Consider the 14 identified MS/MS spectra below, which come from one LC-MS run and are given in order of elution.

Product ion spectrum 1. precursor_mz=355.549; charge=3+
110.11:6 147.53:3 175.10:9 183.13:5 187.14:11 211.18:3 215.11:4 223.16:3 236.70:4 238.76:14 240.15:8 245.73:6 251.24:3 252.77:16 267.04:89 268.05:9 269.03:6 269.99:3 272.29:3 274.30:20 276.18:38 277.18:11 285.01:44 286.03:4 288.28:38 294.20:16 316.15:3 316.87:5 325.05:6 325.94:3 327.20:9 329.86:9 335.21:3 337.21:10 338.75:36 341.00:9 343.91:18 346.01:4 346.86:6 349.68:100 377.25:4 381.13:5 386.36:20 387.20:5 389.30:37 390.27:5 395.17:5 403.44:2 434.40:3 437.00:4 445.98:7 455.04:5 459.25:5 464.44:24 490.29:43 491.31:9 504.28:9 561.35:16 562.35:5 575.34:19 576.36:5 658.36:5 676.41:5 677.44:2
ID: HRPLATITR
Conf.: secure, 99%
Matched intensity: 56%
Bonds covered: 7 of 8
Order not fixed by the main ion series: P3-L4
Fragment ions: {"175.10": "y1", "245.73": "y4^2+", "252.77": "b4^2+", "276.18": "y2", "288.28": "b5^2+", "294.20": "b2", "329.86": "b6-H2O^2+", "338.75": "b6^2+", "349.68": "precursor-H2O^3+", "386.36": "y7^2+ or b7-H2O^2+", "389.30": "y3", "390.27": "y3 isotope", "464.44": "y8^2+", "490.29": "y4", "491.31": "y4 isotope", "504.28": "b4", "561.35": "y5", "562.35": "y5 isotope", "575.34": "b5", "576.36": "b5 isotope", "658.36": "b6-H2O", "676.41": "b6", "677.44": "b6 isotope"}

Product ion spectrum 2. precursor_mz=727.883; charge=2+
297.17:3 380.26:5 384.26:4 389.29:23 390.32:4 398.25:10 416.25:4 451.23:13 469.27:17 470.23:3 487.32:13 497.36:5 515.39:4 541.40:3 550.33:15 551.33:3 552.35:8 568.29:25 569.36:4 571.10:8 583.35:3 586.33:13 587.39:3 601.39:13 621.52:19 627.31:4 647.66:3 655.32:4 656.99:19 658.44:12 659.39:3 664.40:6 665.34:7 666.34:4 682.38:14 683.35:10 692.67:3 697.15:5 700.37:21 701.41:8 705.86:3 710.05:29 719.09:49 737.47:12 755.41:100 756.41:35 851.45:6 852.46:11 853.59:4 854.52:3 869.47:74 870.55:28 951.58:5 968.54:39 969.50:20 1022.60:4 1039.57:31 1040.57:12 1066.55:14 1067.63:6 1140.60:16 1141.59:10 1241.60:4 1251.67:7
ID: AAATTAVNPGPDGKGK
Conf.: secure, 99%
Matched intensity: 82%
Bonds covered: 11 of 15
Order not fixed by the main ion series: P11-D12, G13-K14, G15-K16
Fragment ions: {"297.17": "b4-H2O", "389.29": "y4", "390.32": "y4 isotope", "398.25": "b5-H2O", "416.25": "b5", "469.27": "b6-H2O", "487.32": "b6", "568.29": "b7-H2O", "571.10": "y12^2+", "583.35": "y6-H2O", "586.33": "b7", "587.39": "b7 isotope", "601.39": "y6", "621.52": "y13^2+", "656.99": "y14^2+", "658.44": "y7", "659.39": "y7 isotope", "682.38": "b8-H2O", "700.37": "b8", "701.41": "b8 isotope", "719.09": "precursor-H2O^2+", "737.47": "y8-H2O", "755.41": "y8", "756.41": "y8 isotope", "851.45": "y9-H2O", "852.46": "y9-NH3", "853.59": "y9-NH3 isotope", "869.47": "y9", "870.55": "y9 isotope", "968.54": "y10", "969.50": "y10 isotope", "1022.60": "y11-NH3", "1039.57": "y11", "1040.57": "y11 isotope", "1066.55": "b12", "1067.63": "b12 isotope", "1140.60": "y12", "1141.59": "y12 isotope", "1241.60": "y13", "1251.67": "b14"}

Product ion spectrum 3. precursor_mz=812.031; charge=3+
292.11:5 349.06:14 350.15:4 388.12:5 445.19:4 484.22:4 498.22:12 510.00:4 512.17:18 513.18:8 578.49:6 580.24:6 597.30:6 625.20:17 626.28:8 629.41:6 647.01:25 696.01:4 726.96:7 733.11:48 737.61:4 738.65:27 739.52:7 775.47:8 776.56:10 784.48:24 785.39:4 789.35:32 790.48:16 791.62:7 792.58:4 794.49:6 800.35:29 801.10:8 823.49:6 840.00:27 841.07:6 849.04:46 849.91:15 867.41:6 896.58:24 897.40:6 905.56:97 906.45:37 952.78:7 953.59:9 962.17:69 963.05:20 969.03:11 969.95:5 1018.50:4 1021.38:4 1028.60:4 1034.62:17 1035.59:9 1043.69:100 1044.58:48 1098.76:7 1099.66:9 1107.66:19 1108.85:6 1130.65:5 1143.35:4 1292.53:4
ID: GYQYILEC[Carbamidomethyl]DHHGGDYKHWR
Conf.: secure, 99%
Matched intensity: 64%
Bonds covered: 13 of 18
Order not fixed by the main ion series: G1-Y2, C8-D9, G12-D14, H17-W18
Fragment ions: {"349.06": "b3", "350.15": "b3 isotope", "498.22": "y3", "512.17": "b4", "513.18": "b4 isotope", "578.49": "y9^2+", "597.30": "a5", "625.20": "b5", "626.28": "y4", "647.01": "y10^2+", "738.65": "y17^3+", "775.47": "y12-H2O^2+", "784.48": "y12^2+", "789.35": "y5", "790.48": "y5 isotope", "823.49": "b14^2+", "840.00": "y13-H2O^2+", "849.04": "y13^2+", "867.41": "b7", "896.58": "y14-H2O^2+ or b15-NH3^2+", "905.56": "y14^2+", "962.17": "y15^2+", "969.03": "b16^2+", "1018.50": "y8", "1034.62": "y16-H2O^2+", "1043.69": "y16^2+", "1107.66": "y17^2+", "1130.65": "b18^2+", "1292.53": "y10"}

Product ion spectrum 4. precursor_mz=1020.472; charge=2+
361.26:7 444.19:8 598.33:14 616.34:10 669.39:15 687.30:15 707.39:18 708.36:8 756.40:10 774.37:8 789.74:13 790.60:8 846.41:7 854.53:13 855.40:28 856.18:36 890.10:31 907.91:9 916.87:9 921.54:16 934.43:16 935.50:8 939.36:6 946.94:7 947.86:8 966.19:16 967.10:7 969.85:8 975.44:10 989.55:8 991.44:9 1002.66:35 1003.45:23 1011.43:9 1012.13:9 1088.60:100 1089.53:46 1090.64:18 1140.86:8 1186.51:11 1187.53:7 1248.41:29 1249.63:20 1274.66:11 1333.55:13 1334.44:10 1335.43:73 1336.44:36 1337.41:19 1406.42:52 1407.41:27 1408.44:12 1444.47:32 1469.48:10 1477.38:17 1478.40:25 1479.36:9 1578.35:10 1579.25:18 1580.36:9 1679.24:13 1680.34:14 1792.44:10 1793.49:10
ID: TC[Carbamidomethyl]SLTAASC[Carbamidomethyl]PHFC[Carbamidomethyl]SVLTK
Conf.: secure, 99%
Matched intensity: 54%
Bonds covered: 14 of 17
Order not fixed by the main ion series: C13-V15, T17-K18
Fragment ions: {"361.26": "y3", "444.19": "b4-H2O", "687.30": "b7-H2O", "707.39": "y6", "708.36": "y6 isotope", "774.37": "b8-H2O", "789.74": "y14^2+", "846.41": "y15^2+", "854.53": "y7", "890.10": "y16^2+", "969.85": "y17^2+", "991.44": "y8", "1011.43": "precursor-H2O^2+", "1012.13": "precursor-NH3^2+", "1088.60": "y9", "1089.53": "y9 isotope", "1186.51": "b11", "1187.53": "b11 isotope", "1248.41": "y10", "1333.55": "b12", "1334.44": "b12 isotope", "1335.43": "y11", "1336.44": "y11 isotope", "1406.42": "y12", "1407.41": "y12 isotope", "1477.38": "y13", "1578.35": "y14", "1792.44": "b16", "1793.49": "b16 isotope"}

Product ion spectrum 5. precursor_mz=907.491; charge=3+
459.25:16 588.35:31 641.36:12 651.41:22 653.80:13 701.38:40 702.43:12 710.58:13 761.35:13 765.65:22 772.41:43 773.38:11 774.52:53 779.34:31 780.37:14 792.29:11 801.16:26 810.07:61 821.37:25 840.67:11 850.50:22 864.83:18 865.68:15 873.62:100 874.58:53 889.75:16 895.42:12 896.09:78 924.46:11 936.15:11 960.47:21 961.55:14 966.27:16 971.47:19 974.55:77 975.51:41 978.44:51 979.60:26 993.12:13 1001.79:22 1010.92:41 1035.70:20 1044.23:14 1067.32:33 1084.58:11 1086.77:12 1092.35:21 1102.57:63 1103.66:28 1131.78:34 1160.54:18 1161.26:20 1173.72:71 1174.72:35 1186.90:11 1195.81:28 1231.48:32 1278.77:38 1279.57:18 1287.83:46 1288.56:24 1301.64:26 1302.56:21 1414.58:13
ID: EAVTHLQAQKAELQAQTTALEQAIK
Conf.: secure, 99%
Matched intensity: 77%
Bonds covered: 18 of 24
Order not fixed by the main ion series: E1-H5, K10-E12
Fragment ions: {"459.25": "y4", "588.35": "y5", "651.41": "y12^2+ or b6", "653.80": "b12^2+", "701.38": "y6", "702.43": "y6 isotope", "710.58": "b13^2+", "761.35": "b7-H2O", "772.41": "y7", "773.38": "y7 isotope", "774.52": "b14^2+", "779.34": "b7", "780.37": "b7 isotope", "810.07": "b15^2+", "821.37": "b23^3+", "850.50": "b8", "864.83": "y24^3+ or b16-H2O^2+", "873.62": "y8 or b16^2+", "924.46": "b17^2+", "936.15": "y17^2+", "960.47": "b9-H2O", "961.55": "b9-H2O isotope", "971.47": "y18^2+", "974.55": "y9", "975.51": "y9 isotope", "978.44": "b9", "979.60": "b9 isotope", "1010.92": "b19^2+", "1035.70": "y19^2+", "1067.32": "b20^2+", "1084.58": "y10-H2O", "1092.35": "y20^2+", "1102.57": "y10", "1103.66": "y10 isotope", "1131.78": "b21^2+", "1160.54": "b11-NH3 or y21^2+", "1173.72": "y11", "1174.72": "y11 isotope", "1195.81": "b22^2+", "1231.48": "b23^2+", "1278.77": "b24-H2O^2+", "1287.83": "b24^2+", "1301.64": "y12", "1302.56": "y12 isotope"}

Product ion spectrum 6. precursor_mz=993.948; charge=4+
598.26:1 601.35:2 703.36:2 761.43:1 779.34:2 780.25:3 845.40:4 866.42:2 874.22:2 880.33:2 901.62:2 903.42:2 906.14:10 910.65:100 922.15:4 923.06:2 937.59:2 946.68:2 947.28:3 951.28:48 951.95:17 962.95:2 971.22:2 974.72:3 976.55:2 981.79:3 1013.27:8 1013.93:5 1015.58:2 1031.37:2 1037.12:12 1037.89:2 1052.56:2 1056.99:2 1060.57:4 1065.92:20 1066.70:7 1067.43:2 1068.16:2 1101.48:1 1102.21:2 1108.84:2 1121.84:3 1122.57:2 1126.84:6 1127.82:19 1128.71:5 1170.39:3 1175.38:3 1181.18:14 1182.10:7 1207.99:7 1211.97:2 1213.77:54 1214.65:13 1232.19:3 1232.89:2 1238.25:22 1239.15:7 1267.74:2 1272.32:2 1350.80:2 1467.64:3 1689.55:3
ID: GDYPC[Carbamidomethyl]WSAWSGSSGHHSNQLLSFRPVLC[Carbamidomethyl]ANHSDSR
Conf.: probable, 90%
Matched intensity: 29%
Bonds covered: 8 of 34
Order not fixed by the main ion series: G1-P4, S10-G14, H15-S22, F23-R35
Fragment ions: {"866.42": "b7", "951.28": "y26^3+", "1013.27": "y27^3+", "1065.92": "y29^3+", "1127.82": "y30^3+", "1181.18": "y31^3+", "1207.99": "b22^2+", "1238.25": "y21^2+"}

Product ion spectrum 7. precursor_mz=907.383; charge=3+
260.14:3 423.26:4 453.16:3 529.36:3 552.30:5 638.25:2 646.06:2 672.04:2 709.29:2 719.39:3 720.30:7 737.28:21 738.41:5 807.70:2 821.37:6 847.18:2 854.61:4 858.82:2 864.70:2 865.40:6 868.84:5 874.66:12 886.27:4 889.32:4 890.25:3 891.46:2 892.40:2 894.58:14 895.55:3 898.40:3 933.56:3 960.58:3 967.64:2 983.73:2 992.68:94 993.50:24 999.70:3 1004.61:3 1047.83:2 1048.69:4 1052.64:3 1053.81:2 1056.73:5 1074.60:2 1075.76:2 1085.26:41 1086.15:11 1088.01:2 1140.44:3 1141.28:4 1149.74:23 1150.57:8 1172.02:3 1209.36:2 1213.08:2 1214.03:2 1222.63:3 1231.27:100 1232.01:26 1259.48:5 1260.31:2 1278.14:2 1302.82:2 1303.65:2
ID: VC[Carbamidomethyl]YEGQPVGEFIC[Carbamidomethyl]C[Carbamidomethyl]LQNHPEHM[Oxidation]
Conf.: probable, 90%
Matched intensity: 64%
Bonds covered: 8 of 21
Order not fixed by the main ion series: P7-V8, G9-H18, P19-M22
Fragment ions: {"260.14": "b2", "423.26": "b3", "529.36": "y4", "552.30": "b4", "720.30": "b6-NH3", "737.28": "b6", "738.41": "b6 isotope", "874.66": "y21^3+", "894.58": "y14^2+", "933.56": "b8", "992.68": "y16^2+", "1056.73": "y17^2+", "1085.26": "y18^2+", "1149.74": "y19^2+", "1231.27": "y20^2+"}

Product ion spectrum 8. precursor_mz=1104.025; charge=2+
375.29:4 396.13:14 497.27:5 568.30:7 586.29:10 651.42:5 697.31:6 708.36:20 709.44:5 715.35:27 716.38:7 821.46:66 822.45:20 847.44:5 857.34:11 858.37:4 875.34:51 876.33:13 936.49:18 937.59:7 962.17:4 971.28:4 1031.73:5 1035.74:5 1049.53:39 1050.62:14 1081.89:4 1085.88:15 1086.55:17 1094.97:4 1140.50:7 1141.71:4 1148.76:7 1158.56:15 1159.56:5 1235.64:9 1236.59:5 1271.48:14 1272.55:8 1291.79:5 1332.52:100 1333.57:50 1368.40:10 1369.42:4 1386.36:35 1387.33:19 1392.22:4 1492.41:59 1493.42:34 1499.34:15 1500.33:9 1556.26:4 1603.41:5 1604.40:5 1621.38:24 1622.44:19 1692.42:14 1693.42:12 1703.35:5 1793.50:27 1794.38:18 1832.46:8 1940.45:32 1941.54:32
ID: HEFTAEC[Carbamidomethyl]PSVLDLGFETVR
Conf.: secure, 99%
Matched intensity: 89%
Bonds covered: 13 of 18
Order not fixed by the main ion series: H1-E2, S9-V10, G14-F15, T17-R19
Fragment ions: {"375.29": "y3", "396.13": "b3-H2O", "497.27": "b4-H2O", "568.30": "b5-H2O", "586.29": "b5", "697.31": "b6-H2O", "708.36": "y6", "709.44": "y6 isotope", "715.35": "b6", "716.38": "b6 isotope", "821.46": "y7", "822.45": "y7 isotope", "857.34": "b7-H2O", "858.37": "b7-H2O isotope", "875.34": "b7", "876.33": "b7 isotope", "936.49": "y8", "937.59": "y8 isotope", "1049.53": "y9", "1050.62": "y9 isotope", "1094.97": "precursor-H2O^2+", "1235.64": "y11", "1236.59": "y11 isotope", "1271.48": "b11", "1272.55": "b11 isotope", "1332.52": "y12", "1333.57": "y12 isotope", "1368.40": "b12-H2O", "1369.42": "b12-H2O isotope", "1386.36": "b12", "1387.33": "b12 isotope", "1492.41": "y13", "1493.42": "y13 isotope", "1499.34": "b13", "1500.33": "b13 isotope", "1603.41": "y14-H2O", "1604.40": "y14-H2O isotope", "1621.38": "y14", "1622.44": "y14 isotope", "1692.42": "y15", "1693.42": "y15 isotope", "1703.35": "b15", "1793.50": "y16", "1794.38": "y16 isotope", "1832.46": "b16", "1940.45": "y17", "1941.54": "y17 isotope"}

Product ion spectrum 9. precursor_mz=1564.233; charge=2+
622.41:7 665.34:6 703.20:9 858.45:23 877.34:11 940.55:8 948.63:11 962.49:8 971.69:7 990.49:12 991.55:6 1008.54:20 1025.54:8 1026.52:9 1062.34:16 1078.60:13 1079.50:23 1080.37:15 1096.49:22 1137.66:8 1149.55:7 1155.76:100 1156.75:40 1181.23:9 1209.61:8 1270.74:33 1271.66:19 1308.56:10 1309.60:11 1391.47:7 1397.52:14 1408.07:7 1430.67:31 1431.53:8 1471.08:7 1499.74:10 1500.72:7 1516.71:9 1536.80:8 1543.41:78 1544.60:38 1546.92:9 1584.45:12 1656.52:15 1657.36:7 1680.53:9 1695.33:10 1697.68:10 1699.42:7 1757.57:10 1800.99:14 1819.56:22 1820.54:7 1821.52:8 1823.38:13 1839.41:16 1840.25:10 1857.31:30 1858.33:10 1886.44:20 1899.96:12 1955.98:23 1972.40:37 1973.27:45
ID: FMNSGQTC[Carbamidomethyl]VAPDYILC[Carbamidomethyl]DPSIQNQIVEK
Conf.: probable, 90%
Matched intensity: 51%
Bonds covered: 10 of 26
Order not fixed by the main ion series: F1-Q6, T7-V9, P11-D12, Y13-I14, P18-S19, Q21-K27
Fragment ions: {"665.34": "b6", "858.45": "y7", "971.69": "y8", "1008.54": "b9-NH3", "1025.54": "b9", "1078.60": "b10-H2O", "1079.50": "b10-NH3", "1080.37": "b10-NH3 isotope", "1096.49": "b10", "1137.66": "y10-H2O", "1155.76": "y10", "1156.75": "y10 isotope", "1270.74": "y11", "1271.66": "y11 isotope", "1308.56": "b12", "1309.60": "b12 isotope", "1430.67": "y12", "1431.53": "y12 isotope", "1543.41": "y13", "1544.60": "y13 isotope", "1584.45": "b14", "1697.68": "b15"}

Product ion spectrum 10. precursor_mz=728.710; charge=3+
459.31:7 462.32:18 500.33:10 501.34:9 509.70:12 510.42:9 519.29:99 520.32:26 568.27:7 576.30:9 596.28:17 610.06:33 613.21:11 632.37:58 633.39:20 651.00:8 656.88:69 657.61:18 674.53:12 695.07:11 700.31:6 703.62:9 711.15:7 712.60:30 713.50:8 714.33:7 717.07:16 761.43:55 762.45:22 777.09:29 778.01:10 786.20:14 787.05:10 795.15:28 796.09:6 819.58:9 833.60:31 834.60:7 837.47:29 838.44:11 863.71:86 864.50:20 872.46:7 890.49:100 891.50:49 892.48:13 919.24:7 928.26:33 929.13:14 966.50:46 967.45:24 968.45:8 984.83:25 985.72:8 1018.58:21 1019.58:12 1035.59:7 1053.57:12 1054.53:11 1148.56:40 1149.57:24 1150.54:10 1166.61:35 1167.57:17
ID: TDLEHQIESLKEELGSLSR
Conf.: secure, 99%
Matched intensity: 80%
Bonds covered: 13 of 18
Order not fixed by the main ion series: T1-D2, Q6-I7, S16-R19
Fragment ions: {"459.31": "b4", "462.32": "y4", "519.29": "y5", "520.32": "y5 isotope", "568.27": "a5", "576.30": "y15^3+", "596.28": "b5", "610.06": "y11^2+", "632.37": "y6", "633.39": "y6 isotope", "656.88": "y17^3+", "674.53": "y12^2+", "712.60": "b12^2+", "761.43": "y7", "762.45": "y7 isotope", "777.09": "b13^2+", "795.15": "y14^2+", "833.60": "b14^2+", "837.47": "b7", "838.44": "b7 isotope", "863.71": "y15^2+", "872.46": "y8-H2O", "890.49": "y8", "891.50": "y8 isotope", "928.26": "y16^2+", "966.50": "b8", "967.45": "b8 isotope", "984.83": "y17^2+", "1018.58": "y9", "1019.58": "y9 isotope", "1035.59": "b9-H2O", "1053.57": "b9", "1148.56": "b10-H2O", "1149.57": "b10-H2O isotope", "1166.61": "b10", "1167.57": "b10 isotope"}

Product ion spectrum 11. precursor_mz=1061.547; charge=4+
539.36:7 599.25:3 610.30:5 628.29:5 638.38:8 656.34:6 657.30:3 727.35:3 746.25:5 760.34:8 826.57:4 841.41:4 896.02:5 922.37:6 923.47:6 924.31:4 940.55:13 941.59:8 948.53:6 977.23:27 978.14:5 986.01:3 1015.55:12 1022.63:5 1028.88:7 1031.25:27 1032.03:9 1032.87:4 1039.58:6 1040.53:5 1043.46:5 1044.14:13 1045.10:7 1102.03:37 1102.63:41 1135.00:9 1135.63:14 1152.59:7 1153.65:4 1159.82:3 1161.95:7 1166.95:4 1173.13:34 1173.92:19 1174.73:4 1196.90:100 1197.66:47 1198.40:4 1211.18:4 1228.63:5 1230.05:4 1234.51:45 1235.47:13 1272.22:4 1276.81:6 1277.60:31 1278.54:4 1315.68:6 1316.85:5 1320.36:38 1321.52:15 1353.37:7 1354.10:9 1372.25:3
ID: VSVEQIANVVLYSSDYYVKPVASEETQEKVQPNSTLTK
Conf.: probable, 90%
Matched intensity: 55%
Bonds covered: 11 of 37
Order not fixed by the main ion series: V1-Q5, S13-D15, Y16-V18, K19-Q31, P32-K38
Fragment ions: {"638.38": "b6-H2O", "656.34": "b6", "727.35": "b7", "760.34": "y7", "841.41": "b8", "940.55": "b9", "941.59": "b9 isotope", "977.23": "y26^3+", "1015.55": "b18^2+", "1022.63": "b10-NH3", "1031.25": "y27^3+", "1039.58": "b10", "1040.53": "b10 isotope", "1102.03": "y29^3+", "1135.00": "y30^3+", "1135.63": "b11-NH3", "1152.59": "b11", "1153.65": "b11 isotope", "1173.13": "y31^3+", "1196.90": "y32^3+", "1234.51": "y33^3+", "1315.68": "b12", "1316.85": "b12 isotope", "1320.36": "y23^2+"}

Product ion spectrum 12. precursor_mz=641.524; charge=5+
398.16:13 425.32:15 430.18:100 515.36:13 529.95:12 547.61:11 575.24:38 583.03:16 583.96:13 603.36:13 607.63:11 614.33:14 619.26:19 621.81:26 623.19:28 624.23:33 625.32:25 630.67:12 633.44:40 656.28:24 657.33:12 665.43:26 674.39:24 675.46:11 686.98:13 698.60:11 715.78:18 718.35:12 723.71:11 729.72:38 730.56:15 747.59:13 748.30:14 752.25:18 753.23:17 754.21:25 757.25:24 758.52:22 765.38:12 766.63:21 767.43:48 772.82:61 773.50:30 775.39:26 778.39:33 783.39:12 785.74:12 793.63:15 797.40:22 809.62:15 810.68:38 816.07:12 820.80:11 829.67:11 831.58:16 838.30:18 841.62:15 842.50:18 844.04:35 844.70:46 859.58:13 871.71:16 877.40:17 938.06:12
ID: TPAGTFVTLEEGKGDLEEYGHDLLHTVFK
Conf.: probable, 90%
Matched intensity: 21%
Bonds covered: 4 of 28
Order not fixed by the main ion series: T1-F6, E10-K29
Fragment ions: {"575.24": "b6", "674.39": "b7", "675.46": "b7 isotope", "729.72": "y19^3+ or y12^2+", "772.82": "y20^3+", "775.39": "b8", "810.68": "y21^3+", "844.04": "y22^3+", "938.06": "b18^2+ or b26^3+"}

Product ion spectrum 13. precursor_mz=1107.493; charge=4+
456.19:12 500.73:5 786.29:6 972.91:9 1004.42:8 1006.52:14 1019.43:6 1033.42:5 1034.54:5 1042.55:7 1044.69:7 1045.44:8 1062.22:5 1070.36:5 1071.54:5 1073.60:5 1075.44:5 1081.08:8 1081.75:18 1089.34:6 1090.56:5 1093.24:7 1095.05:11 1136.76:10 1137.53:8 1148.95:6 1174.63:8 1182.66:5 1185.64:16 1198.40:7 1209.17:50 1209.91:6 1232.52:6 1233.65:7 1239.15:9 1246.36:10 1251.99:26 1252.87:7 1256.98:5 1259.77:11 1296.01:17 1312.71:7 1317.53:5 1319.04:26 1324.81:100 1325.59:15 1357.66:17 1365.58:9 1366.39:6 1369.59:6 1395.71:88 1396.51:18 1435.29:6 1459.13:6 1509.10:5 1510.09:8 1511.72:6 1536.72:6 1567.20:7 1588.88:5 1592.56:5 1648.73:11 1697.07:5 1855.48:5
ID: NQNVSMESEIYDTPENIVHGSGTQLFDHVADC[Carbamidomethyl]LGDFMEK
Conf.: probable, 90%
Matched intensity: 54%
Bonds covered: 10 of 38
Order not fixed by the main ion series: N1-Q2, N3-V4, M6-E7, S8-E9, I10-T13, P14-I17, H19-F26, D27-V29, A30-K39
Fragment ions: {"456.19": "b4", "972.91": "y26^3+", "1019.43": "b9", "1081.75": "b29^3+", "1182.66": "y21^2+", "1185.64": "y10", "1209.17": "y32^3+", "1232.52": "y22^2+", "1246.36": "y33-H2O^3+ or y33-NH3^3+", "1251.99": "b23^2+ or y33^3+", "1296.01": "y34^3+", "1319.04": "y35-H2O^3+ or y35-NH3^3+", "1324.81": "y35^3+", "1395.71": "y37^3+", "1511.72": "b13", "1536.72": "y13", "1648.73": "y29^2+ or b30-H2O^2+"}

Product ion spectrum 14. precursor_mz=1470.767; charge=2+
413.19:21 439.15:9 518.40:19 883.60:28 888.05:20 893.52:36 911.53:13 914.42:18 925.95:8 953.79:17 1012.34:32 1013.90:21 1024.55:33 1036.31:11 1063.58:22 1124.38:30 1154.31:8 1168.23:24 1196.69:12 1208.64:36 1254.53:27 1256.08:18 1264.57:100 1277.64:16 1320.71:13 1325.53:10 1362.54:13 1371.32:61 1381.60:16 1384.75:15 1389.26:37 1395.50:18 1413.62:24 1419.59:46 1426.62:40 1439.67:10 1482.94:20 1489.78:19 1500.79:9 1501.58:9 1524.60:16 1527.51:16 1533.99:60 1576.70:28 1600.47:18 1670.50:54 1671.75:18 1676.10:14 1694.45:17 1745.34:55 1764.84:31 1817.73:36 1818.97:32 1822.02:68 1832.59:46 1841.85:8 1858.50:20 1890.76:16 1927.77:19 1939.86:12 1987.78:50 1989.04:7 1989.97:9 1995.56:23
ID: SLIVLSGPWVAFEQSAFRGEMFVLEK
Conf.: probable, 90%
Matched intensity: 26%
Bonds covered: 7 of 25
Order not fixed by the main ion series: S1-V4, L5-W9, V10-A11, E13-Q14, S15-F17, G19-K26
Fragment ions: {"413.19": "b4", "1264.57": "y22^2+", "1381.60": "b13-H2O", "1395.50": "y12-H2O", "1413.62": "y12", "1524.60": "y13-NH3", "1527.51": "b14", "1670.50": "y14", "1817.73": "y15", "1832.59": "b17", "1987.78": "y17", "1989.04": "b18", "1989.97": "b18 isotope"}

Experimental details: The sample material stems from Rattus norvegicus. Conditions of this sample: strain: Brown Norway; material: retina. Proteolytic enzyme: trypsin. Data acquired on LTQ Orbitrap Velos. Fragment masses are of low resolution, good to about 0.5 m/z.